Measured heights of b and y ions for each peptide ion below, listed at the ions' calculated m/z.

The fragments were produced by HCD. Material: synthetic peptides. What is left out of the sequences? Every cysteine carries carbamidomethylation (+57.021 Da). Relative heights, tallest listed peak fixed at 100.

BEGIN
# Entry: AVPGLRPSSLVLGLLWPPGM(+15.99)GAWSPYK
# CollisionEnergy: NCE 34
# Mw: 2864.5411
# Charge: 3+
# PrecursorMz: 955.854
|| Ion m/z || INTENSITY || annotation ||
|| 539.324 || 100 || b(11)++ ||
|| 603.784 || 91 || y(11)++ ||
|| 1206.561 || 90 || y(11) ||
|| 624.377 || 47 || b(13)++ ||
|| 1077.641 || 36 || b(11) ||
|| 595.866 || 35 || b(12)++ ||
|| 1247.747 || 29 || b(13) ||
|| 1473.915 || 26 || b(15) ||
|| 830.501 || 26 || b(16)++ ||
|| 1109.508 || 21 || y(10) ||
|| 1659.995 || 20 || b(16) ||
|| 407.229 || 18 || y(3) ||
|| 1360.831 || 16 || b(14) ||
|| 978.573 || 13 || b(10) ||
|| 171.113 || 13 || b(2) ||
|| 1190.726 || 12 || b(12) ||
|| 1392.641 || 12 || y(12) ||
|| 489.790 || 11 || b(10)++ ||
|| 494.261 || 11 || y(4) ||
|| 147.113 || 10 || y(1) ||
|| 555.258 || 9 || y(10)++ ||
|| 680.919 || 8 || b(14)++ ||
|| 1012.456 || 7 || y(9) ||
|| 808.399 || 7 || y(7) ||
|| 879.027 || 6 || b(17)++ ||
|| 594.372 || 6 || b(6) ||
|| 680.340 || 5 || y(5) ||
|| 696.824 || 4 || y(12)++ ||
|| 268.166 || 4 || b(3) ||
|| 310.176 || 4 || y(2) ||
|| 865.489 || 3 || b(9) ||
END

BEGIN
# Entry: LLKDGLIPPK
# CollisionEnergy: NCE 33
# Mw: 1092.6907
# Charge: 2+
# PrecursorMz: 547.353
|| Ion m/z || INTENSITY || annotation ||
|| 341.218 || 100 || y(3) ||
|| 244.166 || 26 || y(2) ||
|| 527.319 || 23 || b(5) ||
|| 867.530 || 18 || y(8) ||
|| 434.269 || 15 || y(8)++ ||
|| 147.113 || 14 || y(1) ||
|| 739.435 || 14 || y(7) ||
|| 753.487 || 13 || b(7) ||
|| 640.403 || 13 || b(6) ||
|| 624.408 || 7 || y(6) ||
|| 490.811 || 5 || y(9)++ ||
|| 227.175 || 4 || b(2) ||
|| 980.614 || 4 || y(9) ||
|| 470.297 || 3 || b(4) ||
|| 454.302 || 3 || y(4) ||
|| 850.540 || 2 || b(8) ||
|| 284.197 || 1 || y(5)++ ||
|| 355.270 || 1 || b(3) ||
END

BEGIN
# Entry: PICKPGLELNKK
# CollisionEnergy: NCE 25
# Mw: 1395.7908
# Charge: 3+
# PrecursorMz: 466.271
|| Ion m/z || INTENSITY || annotation ||
|| 593.834 || 100 || y(10)++ ||
|| 650.376 || 42 || y(11)++ ||
|| 211.144 || 22 || b(2) ||
|| 147.113 || 22 || y(1) ||
|| 898.536 || 18 || y(8) ||
|| 625.850 || 15 || b(11)++ ||
|| 513.819 || 8 || y(9)++ ||
|| 449.771 || 7 || y(8)++ ||
|| 631.377 || 7 || y(5) ||
|| 502.335 || 5 || y(4) ||
|| 383.718 || 5 || b(7)++ ||
|| 448.239 || 5 || b(8)++ ||
|| 371.175 || 4 || b(3) ||
|| 561.802 || 4 || b(10)++ ||
|| 499.270 || 3 || b(4) ||
|| 504.781 || 2 || b(9)++ ||
|| 327.176 || 2 || b(6)++ ||
|| 389.251 || 2 || y(3) ||
|| 801.483 || 2 || y(7) ||
|| 275.208 || 2 || y(2) ||
|| 1122.598 || 2 || b(10) ||
|| 316.192 || 2 || y(5)++ ||
|| 1008.555 || 1 || b(9) ||
|| 895.471 || 1 || b(8) ||
|| 298.665 || 1 || b(5)++ ||
END

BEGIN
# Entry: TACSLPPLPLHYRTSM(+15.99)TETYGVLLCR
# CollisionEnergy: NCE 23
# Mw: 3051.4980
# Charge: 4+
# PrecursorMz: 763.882
|| Ion m/z || INTENSITY || annotation ||
|| 840.763 || 100 || y(21)+++ ||
|| 960.812 || 14 || y(24)+++ ||
|| 173.092 || 13 || b(2) ||
|| 907.468 || 10 || y(23)+++ ||
|| 717.408 || 9 || y(6) ||
|| 561.318 || 9 || y(4) ||
|| 333.123 || 7 || b(3) ||
|| 448.234 || 6 || y(3) ||
|| 808.412 || 6 || y(20)+++ ||
|| 1260.641 || 6 || y(21)++ ||
|| 533.239 || 6 || b(5) ||
|| 1212.114 || 5 || y(20)++ ||
|| 1001.977 || 4 || y(16)++ ||
|| 1107.046 || 4 || y(18)++ ||
|| 880.471 || 4 || y(7) ||
|| 738.366 || 3 || y(18)+++ ||
|| 420.155 || 3 || b(4) ||
|| 660.386 || 3 || y(5) ||
|| 1087.024 || 3 || b(19)++ ||
|| 1197.067 || 2 || b(21)++ ||
|| 175.119 || 2 || y(1) ||
|| 727.344 || 2 || b(7) ||
|| 984.491 || 2 || y(25)+++ ||
|| 668.321 || 2 || y(16)+++ ||
|| 691.336 || 2 || b(18)+++ ||
|| 933.448 || 2 || y(15)++ ||
END

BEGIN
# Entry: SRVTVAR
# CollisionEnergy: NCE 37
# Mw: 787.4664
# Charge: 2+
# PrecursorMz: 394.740
|| Ion m/z || INTENSITY || annotation ||
|| 175.119 || 100 || y(1) ||
|| 545.341 || 88 || y(5) ||
|| 446.272 || 78 || y(4) ||
|| 444.257 || 37 || b(4) ||
|| 543.325 || 35 || b(5) ||
|| 244.140 || 21 || b(2) ||
|| 345.224 || 18 || y(3) ||
|| 614.362 || 17 || b(6) ||
|| 246.156 || 16 || y(2) ||
|| 343.209 || 11 || b(3) ||
|| 351.224 || 6 || y(6)++ ||
|| 222.632 || 3 || b(4)++ ||
END